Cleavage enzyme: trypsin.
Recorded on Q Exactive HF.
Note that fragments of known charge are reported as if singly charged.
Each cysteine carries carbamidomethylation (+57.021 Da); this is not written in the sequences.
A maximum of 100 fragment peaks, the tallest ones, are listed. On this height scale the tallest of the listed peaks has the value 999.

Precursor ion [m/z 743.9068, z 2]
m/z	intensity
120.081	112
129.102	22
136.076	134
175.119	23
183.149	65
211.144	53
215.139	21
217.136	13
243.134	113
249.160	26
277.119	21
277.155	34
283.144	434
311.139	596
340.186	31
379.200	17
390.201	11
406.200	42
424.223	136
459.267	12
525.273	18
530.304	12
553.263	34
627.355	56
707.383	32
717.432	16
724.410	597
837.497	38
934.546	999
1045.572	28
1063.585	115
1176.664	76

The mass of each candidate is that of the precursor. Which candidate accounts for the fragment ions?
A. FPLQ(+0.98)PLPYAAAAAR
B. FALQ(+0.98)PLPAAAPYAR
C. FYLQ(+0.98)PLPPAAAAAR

C, i.e. FYLQ(+0.98)PLPPAAAAAR.

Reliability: confident, 99%
Fragment annotation:
ion	m/z
imm. F	120.081
imm. Y	136.076
y1	175.119
PL-CO internal	183.149
PL internal	211.144
LQ(+0.98)-CO internal	215.139
LQ(+0.98) internal	243.134
YL-CO internal	249.160
YL internal	277.155
a2	283.144
b2	311.139
LQ(+0.98)P internal	340.186
YLQ(+0.98) internal	406.200
b3	424.223
y5	459.267
a4	525.273
y6	530.304
b4	553.263
y7	627.355
y8-NH3	707.383
y8	724.410
y9	837.497
y10	934.546
y11	1063.585
y12	1176.664